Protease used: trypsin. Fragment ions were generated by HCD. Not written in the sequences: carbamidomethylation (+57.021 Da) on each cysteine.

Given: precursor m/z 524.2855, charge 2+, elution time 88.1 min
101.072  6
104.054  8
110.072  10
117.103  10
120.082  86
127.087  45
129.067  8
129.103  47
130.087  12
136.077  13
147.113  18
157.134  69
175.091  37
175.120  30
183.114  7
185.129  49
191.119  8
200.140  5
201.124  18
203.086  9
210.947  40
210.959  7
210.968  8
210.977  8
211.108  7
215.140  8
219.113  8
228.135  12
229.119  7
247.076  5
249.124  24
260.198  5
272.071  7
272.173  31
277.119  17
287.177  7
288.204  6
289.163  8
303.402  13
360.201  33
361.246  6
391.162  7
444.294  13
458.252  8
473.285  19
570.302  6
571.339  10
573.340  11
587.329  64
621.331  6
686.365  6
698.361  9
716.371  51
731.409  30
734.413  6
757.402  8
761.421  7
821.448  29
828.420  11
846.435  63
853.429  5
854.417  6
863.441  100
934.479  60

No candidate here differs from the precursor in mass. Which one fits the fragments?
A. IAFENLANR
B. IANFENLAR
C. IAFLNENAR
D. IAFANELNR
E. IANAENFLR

Answer: A (IAFENLANR).

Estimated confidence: 99%
Fragment annotation:
120.082	F immonium
157.134	a2
175.120	y1
185.129	b2
191.119	int AF-CO
219.113	int AF
249.124	int FE-CO
277.119	int FE
289.163	y2
360.201	y3
391.162	int FEN
473.285	y4
570.302	y5-NH3
587.329	y5
698.361	y6-H2O
716.371	y6
863.441	y7
934.479	y8
Probable second peptide in the scan: VQSLMETIK/2 at m/z 524.79, with y1 147.113, b2 228.135, y2 260.198, y3 361.246, y5 621.331, y6 734.413, y7 821.448